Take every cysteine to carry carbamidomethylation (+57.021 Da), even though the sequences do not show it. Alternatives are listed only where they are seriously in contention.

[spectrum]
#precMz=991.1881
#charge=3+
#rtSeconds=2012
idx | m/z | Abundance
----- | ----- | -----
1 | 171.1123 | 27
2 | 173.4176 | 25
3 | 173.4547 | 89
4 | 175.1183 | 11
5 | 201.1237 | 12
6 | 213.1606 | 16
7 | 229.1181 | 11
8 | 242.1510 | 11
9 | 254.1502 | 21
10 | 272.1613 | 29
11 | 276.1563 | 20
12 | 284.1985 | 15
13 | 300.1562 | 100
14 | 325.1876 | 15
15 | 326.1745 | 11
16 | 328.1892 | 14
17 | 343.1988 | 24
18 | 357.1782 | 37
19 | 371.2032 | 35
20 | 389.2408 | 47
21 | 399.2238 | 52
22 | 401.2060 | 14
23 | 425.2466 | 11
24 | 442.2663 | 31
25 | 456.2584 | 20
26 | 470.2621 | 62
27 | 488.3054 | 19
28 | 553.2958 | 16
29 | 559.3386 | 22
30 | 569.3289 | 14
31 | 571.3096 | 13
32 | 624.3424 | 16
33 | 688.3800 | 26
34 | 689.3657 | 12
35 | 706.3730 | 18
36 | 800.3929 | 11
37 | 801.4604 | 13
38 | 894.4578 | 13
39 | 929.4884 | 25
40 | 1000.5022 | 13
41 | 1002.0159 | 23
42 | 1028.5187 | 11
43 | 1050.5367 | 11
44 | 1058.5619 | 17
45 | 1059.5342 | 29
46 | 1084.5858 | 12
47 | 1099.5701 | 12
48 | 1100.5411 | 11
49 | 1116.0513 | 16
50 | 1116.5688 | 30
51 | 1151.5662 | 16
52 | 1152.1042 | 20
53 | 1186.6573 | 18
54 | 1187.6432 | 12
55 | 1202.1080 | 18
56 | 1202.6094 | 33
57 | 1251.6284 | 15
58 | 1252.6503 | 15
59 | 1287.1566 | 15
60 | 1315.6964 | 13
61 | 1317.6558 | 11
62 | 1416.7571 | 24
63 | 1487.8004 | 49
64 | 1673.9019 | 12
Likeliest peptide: ADIVAVTAIDSQNSVATEKEQIEAVLEK
How sure: 99%
Modifications: none | Formula: C127H215N33O48 | Explained intensity: 60% | Bonds covered: 19 of 27 | Measured neutral mass: 2970.542 Da
Identified fragments: y2 (276.1563), y3 (389.2408), y4 (488.3054), y5 (559.3386), y6 (688.3800), y7 (801.4604), y9 (1058.5619), y10 (1186.6573), y11 (1315.6964), y12 (1416.7571), y13 (1487.8004), y15 (1673.9019), y16²⁺ (894.4578), y18²⁺ (1002.0159), y19²⁺ (1059.5342), y22²⁺ (1202.1080), y23²⁺ (1251.6284), y24²⁺ (1287.1566), b3 (300.1562), b4 (399.2238), b5 (470.2621), b6 (569.3289), y8-H2O²⁺ (456.2584), y19-H2O²⁺ (1050.5367), a3 (272.1613), a5 (442.2663), int. VA (171.1123), int. VT (201.1237), int. IV (213.1606), int. DI (229.1181), int. QI (242.1510), int. IVA (284.1985), int. AVTA (343.1988), y22²⁺ M+1 (1202.6094)

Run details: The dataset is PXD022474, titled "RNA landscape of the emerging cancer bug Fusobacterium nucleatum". This one is from Fusobacterium nucleatum subsp. nucleatum ATCC 23726. The sample: strain: ATCC 23726. The proteins underwent trypsin digestion. Data were collected with HCD fragmentation on Orbitrap Fusion.